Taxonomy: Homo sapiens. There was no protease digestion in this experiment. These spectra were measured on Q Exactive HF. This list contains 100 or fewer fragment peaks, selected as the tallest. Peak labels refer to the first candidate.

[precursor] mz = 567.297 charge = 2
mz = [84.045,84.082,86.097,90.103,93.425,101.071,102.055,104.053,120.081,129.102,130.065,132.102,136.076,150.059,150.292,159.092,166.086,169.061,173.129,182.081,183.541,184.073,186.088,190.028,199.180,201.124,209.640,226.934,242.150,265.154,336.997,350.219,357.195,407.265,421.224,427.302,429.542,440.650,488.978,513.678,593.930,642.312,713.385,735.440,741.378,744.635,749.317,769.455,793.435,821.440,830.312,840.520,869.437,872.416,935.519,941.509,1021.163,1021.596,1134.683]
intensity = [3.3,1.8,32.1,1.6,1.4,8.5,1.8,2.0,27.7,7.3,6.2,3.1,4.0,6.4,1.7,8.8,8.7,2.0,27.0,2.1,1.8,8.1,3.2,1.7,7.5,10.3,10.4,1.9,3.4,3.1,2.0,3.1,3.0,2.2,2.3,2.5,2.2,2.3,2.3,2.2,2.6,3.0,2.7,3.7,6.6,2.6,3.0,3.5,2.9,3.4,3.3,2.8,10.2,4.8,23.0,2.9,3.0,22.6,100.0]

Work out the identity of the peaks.
  84.045 Q-NH3 immonium
  101.071 Q immonium
  120.081 F immonium
  159.092 W immonium
  166.086 y1
  169.061 b2-NH3
  186.088 b2
  265.154 y2
  642.312 b5
  713.385 a6
  741.378 b6
  869.437 b7

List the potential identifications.
- GQRNWVQVF (confident, 99%)

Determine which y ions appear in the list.
y1 and y2.

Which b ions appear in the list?
b2, b5, b6 and b7.

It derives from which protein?
Transmembrane protein 19 (TMEM19, Q96HH6), residues 129 to 137.